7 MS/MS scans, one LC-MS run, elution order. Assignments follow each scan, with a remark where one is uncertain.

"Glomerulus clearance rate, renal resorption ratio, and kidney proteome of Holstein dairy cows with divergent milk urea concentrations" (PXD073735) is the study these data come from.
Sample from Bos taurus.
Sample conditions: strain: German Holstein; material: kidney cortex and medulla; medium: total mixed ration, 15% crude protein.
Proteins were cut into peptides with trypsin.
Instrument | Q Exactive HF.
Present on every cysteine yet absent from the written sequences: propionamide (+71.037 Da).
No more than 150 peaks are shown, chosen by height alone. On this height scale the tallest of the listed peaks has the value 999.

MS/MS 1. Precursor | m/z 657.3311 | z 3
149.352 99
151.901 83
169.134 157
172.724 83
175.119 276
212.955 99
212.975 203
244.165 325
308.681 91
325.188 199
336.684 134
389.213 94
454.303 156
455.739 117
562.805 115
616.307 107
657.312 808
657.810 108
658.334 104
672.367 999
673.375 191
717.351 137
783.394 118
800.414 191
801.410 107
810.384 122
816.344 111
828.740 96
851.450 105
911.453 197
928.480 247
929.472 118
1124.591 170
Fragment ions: 175.119 y1+, 389.213 y3+, 672.367 y6+, 336.684 y6++, 800.414 y7+, 928.480 y8+, 1124.591 y10+, 562.805 y10++, 717.351 b7+, 783.394 y7-NH3+, 911.453 y8-NH3+, 455.739 y8-H2O++, 325.188 PVQ internal, 673.375 y6+ M+1, 801.410 y7+ M+1
Best candidate: STQVTAEEPVQQPSVVDR (0.90)

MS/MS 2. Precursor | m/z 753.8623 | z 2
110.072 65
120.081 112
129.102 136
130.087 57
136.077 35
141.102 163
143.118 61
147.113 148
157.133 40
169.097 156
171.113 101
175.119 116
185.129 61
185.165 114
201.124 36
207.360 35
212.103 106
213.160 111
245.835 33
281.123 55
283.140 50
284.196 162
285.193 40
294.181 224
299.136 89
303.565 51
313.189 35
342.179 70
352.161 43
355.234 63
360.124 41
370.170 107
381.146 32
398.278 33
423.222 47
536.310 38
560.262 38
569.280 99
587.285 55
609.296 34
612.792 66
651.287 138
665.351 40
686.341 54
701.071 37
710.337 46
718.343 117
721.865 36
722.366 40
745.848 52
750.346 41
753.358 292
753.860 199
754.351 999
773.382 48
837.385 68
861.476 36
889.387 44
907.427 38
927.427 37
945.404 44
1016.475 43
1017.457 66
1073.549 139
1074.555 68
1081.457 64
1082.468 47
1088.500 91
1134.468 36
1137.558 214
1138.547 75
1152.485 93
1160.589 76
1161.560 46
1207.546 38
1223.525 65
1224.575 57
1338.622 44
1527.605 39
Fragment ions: 147.113 y1+, 294.181 y2+, 423.222 y3+, 536.310 y4+, 665.351 y5+, 1137.558 y9+, 569.280 y9++, 1224.575 y10+, 612.792 y10++, 1338.622 y11+, 718.343 y12++, 169.097 b2+, 283.140 b3+, 370.170 b4+, 129.102 y1-H2O+, 130.087 y1-NH3+, 861.476 y7-CH4SO+, 1073.549 y9-CH4SO+, 1160.589 y10-CH4SO+, 1207.546 y10-NH3+, 686.341 y12-CH4SO++, 352.161 b4-H2O+, 141.102 a2+, 342.179 a4+, 721.865 p-CH4SO++, 753.860 p++, 281.123 PNS-H2O internal, 299.136 PNS internal, 360.124 PDM[+15.9949] internal, 120.081 immonium F, 722.366 p-CH4SO++ M+1, 1074.555 y9-CH4SO+ M+1
Best candidate: APNSPDM[+15.9949]LEIEFK (0.75); else something unlisted (0.25)

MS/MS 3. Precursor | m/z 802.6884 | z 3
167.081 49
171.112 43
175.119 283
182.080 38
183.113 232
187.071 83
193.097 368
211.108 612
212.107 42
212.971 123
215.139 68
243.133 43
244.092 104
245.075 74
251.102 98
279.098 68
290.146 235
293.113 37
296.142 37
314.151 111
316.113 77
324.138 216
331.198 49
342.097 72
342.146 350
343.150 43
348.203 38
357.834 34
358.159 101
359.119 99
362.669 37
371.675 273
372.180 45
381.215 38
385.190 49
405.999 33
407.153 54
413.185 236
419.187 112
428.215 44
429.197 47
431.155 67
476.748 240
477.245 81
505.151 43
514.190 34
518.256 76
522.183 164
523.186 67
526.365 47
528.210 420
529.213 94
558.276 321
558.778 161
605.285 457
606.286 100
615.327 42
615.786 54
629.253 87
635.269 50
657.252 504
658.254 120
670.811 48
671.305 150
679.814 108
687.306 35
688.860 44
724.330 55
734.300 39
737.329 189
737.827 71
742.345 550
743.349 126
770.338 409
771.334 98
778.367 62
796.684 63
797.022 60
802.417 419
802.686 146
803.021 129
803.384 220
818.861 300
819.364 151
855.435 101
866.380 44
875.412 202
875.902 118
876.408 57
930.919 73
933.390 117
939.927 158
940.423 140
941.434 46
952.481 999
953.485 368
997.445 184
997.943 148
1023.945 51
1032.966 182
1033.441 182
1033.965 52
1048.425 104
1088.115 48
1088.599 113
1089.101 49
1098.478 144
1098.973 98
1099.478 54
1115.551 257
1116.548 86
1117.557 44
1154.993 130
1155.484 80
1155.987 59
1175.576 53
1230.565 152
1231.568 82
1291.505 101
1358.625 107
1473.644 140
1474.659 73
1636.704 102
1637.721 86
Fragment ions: no ion series assigned
Best candidate: unknown

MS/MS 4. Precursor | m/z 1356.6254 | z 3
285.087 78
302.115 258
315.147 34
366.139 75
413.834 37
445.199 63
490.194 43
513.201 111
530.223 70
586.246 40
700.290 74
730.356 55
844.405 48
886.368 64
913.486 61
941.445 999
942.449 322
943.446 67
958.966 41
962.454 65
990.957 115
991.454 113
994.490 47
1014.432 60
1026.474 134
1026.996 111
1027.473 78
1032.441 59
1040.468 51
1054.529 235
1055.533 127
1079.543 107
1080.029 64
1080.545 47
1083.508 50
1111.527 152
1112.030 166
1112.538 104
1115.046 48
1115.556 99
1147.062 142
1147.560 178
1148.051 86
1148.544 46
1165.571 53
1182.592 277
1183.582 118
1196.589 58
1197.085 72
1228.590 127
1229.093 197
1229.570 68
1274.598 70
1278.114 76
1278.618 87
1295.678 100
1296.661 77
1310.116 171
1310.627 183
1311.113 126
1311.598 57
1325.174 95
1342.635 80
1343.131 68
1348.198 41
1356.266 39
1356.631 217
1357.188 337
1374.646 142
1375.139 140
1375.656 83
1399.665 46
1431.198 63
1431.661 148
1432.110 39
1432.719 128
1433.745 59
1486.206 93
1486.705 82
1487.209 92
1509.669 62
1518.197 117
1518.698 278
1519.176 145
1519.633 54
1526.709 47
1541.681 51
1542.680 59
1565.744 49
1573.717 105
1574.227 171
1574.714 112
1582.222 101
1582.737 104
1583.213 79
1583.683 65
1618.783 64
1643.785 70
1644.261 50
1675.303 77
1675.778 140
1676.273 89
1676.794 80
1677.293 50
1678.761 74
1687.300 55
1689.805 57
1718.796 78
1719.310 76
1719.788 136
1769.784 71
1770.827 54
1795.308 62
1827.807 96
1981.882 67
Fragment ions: 730.356 y6+, 844.405 y8+, 941.445 y9+, 1054.529 y10+, 1182.592 y11+, 1295.678 y12+, 1432.719 y13+, 1618.783 y15+, 1689.805 y16+, 962.454 y18++, 990.957 y19++, 1026.474 y20++, 1111.527 y22++, 1147.062 y23++, 1228.590 y24++, 1310.116 y25++, 1374.646 y26++, 1431.198 y27++, 1518.197 y28++, 1582.222 y29++, 1675.303 y30++, 1718.796 y31++, 302.115 b2+, 530.223 b4+, 1032.441 b8+, 1165.571 y11-NH3+, 958.966 y19-CH4SO++, 994.490 y20-CH4SO++, 1079.543 y22-CH4SO++, 1196.589 y24-CH4SO++, 1278.114 y25-CH4SO++, 1342.635 y26-CH4SO++, 1486.206 y28-CH4SO++, 1509.669 y28-NH3++, 1573.717 y29-NH3++, 700.290 b6-H2O+, 886.368 b7-H2O+, 1014.432 b8-H2O+, 315.147 WQ internal, 490.194 DTSW internal, 942.449 y9+ M+1, 943.446 y9+ M+2, 991.454 y19++ M+1, 1055.533 y10+ M+1, 1112.030 y22++ M+1, 1112.538 y22++ M+2, 1147.560 y23++ M+1, 1148.051 y23++ M+2, 1148.544 y23++ M+3, 1197.085 y24-CH4SO++ M+1, 1229.093 y24++ M+1, 1278.618 y25-CH4SO++ M+1, 1310.627 y25++ M+1, 1343.131 y26-CH4SO++ M+1, 1375.139 y26++ M+1, 1486.705 y28-CH4SO++ M+1, 1487.209 y28-CH4SO++ M+2, 1518.698 y28++ M+1, 1574.227 y29-NH3++ M+1, 1582.737 y29++ M+1, 1719.310 y31++ M+1
Best candidate: WDIDTSWQCLEYYAGLAGSM[+15.9949]AGEHIQLPGGSFGYTR selected as M+1 (0.99)

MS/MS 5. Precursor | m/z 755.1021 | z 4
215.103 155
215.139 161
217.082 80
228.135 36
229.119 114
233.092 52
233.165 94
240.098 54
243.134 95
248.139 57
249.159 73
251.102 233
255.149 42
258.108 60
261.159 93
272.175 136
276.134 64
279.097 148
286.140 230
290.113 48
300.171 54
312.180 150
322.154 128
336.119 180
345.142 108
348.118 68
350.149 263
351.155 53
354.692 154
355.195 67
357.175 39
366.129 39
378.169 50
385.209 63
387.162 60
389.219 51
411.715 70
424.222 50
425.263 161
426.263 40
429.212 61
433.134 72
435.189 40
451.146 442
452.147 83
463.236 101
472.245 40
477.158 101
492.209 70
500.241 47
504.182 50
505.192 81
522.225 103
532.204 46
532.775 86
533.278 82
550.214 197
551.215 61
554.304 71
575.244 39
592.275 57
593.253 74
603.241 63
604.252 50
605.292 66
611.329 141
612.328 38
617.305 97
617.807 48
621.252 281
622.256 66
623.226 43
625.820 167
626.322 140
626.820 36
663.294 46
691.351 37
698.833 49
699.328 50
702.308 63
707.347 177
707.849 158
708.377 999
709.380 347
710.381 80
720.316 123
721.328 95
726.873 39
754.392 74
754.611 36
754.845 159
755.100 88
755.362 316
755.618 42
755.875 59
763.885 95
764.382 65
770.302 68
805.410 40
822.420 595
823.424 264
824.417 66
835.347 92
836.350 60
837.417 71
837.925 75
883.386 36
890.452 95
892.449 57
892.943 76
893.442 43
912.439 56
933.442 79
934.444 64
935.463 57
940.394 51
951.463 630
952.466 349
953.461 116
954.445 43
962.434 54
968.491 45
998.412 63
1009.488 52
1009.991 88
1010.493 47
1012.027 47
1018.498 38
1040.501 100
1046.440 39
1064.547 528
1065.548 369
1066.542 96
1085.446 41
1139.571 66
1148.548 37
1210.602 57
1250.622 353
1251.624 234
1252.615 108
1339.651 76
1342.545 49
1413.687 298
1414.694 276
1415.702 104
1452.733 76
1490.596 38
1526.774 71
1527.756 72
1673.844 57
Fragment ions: 312.180 y2+, 425.263 y3+, 554.304 y4+, 611.329 y5+, 708.377 y6+, 354.692 y6++, 822.420 y7+, 411.715 y7++, 951.463 y8+, 1064.547 y9+, 532.775 y9++, 1250.622 y10+, 625.820 y10++, 1413.687 y11+, 707.347 y11++, 1526.774 y12+, 763.885 y12++, 1673.844 y13+, 837.417 y13++, 1009.488 y16++, 1148.548 y18++, 336.119 b3+, 451.146 b4+, 550.214 b5+, 621.252 b6+, 720.316 b7+, 835.347 b8+, 998.412 b9+, 1085.446 b10+, 1342.545 b12+, 691.351 y6-NH3+, 933.442 y8-H2O+, 617.305 y10-NH3++, 698.833 y11-NH3++, 892.449 y14-H2O++, 892.943 y14-NH3++, 433.134 b4-H2O+, 532.204 b5-H2O+, 603.241 b6-H2O+, 702.308 b7-H2O+, 593.253 a6+, 215.103 DV internal, 215.139 LE-CO internal, 217.082 SE internal, 233.092 YS-H2O internal, 233.165 FI-CO internal, 240.098 EQ-H2O internal, 243.134 LE internal, 248.139 QF-CO internal, 251.102 YS internal, 258.108 EQ internal, 261.159 FI internal, 272.175 WL-CO internal, 276.134 QF internal, 279.097 YD internal, 286.140 DVA internal, 300.171 WL internal, 322.154 YW-CO internal, 345.142 SEQ internal, 348.118 DYS-H2O internal, 350.149 YW internal, 357.175 LEN internal, 366.129 DYS internal, 385.209 DVAV internal, 389.219 QFI internal, 424.222 FIY internal, 429.212 WLE internal, 435.189 GYDV internal, 463.236 IYW internal, 492.209 SEQF internal, 592.275 YWLE internal, 351.155 YW internal M+1, 355.195 y6++ M+1, 426.263 y3+ M+1, 452.147 b4+ M+1, 533.278 y9++ M+1, 551.215 b5+ M+1, 612.328 y5+ M+1, 617.807 y10-NH3++ M+1, 622.256 b6+ M+1, 626.322 y10++ M+1, 626.820 y10++ M+2, 707.849 y11++ M+1, 709.380 y6+ M+1, 710.381 y6+ M+2, 764.382 y12++ M+1, 823.424 y7+ M+1, 836.350 b8+ M+1, 837.925 y13++ M+1, 893.442 y14-NH3++ M+1, 934.444 y8-H2O+ M+1, 952.466 y8+ M+1, 953.461 y8+ M+2, 1009.991 y16++ M+1, 1010.493 y16++ M+2, 1065.548 y9+ M+1, 1251.624 y10+ M+1, 1414.694 y11+ M+1, 1415.702 y11+ M+2
Best candidate: N[+0.9840]GYDVAVDYSEQFIYWLENPGEIHR selected as M+2 (0.90)

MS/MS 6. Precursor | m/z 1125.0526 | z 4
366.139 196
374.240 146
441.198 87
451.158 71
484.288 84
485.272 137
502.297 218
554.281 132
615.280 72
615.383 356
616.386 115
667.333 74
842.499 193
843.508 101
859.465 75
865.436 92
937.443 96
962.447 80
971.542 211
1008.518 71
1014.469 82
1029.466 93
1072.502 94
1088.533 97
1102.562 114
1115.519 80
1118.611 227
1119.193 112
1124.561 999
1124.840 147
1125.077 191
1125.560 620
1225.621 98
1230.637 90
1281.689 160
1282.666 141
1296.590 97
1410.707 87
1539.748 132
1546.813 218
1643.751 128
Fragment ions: 374.240 y3+, 502.297 y4+, 615.383 y5+, 842.499 y7+, 971.542 y8+, 1118.611 y9+, 1281.689 y10+, 1410.707 y11+, 1539.748 y12+, 1088.533 b10+, 484.288 y4-H2O+, 485.272 y4-NH3+, 441.198 PDDI internal, 554.281 PDDII internal, 616.386 y5+ M+1, 843.508 y7+ M+1
Best candidate: IGYPDDIISNDDKLNKEYLELSYQEEEYFENIIQNLK selected as M+2 (0.80); else something unlisted (0.20)

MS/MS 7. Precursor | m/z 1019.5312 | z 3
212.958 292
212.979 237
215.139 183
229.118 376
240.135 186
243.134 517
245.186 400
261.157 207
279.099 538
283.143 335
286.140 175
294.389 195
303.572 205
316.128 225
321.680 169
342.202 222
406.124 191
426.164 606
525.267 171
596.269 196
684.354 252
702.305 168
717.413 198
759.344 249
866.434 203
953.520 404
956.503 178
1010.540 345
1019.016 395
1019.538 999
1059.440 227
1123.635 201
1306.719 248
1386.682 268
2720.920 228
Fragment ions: 245.186 y2+, 243.134 b2+, 684.354 b6+, 953.520 b9+, 1010.540 b10+, 1123.635 b11+, 342.202 y3-H2O+, 1306.719 b13-NH3+, 215.139 a2+, 286.140 GLD internal, 426.164 DYF internal
Best candidate: LELAQELGVGLSIWELGQGLDYFYDLL selected as M+2 (0.60); else something unlisted (0.40)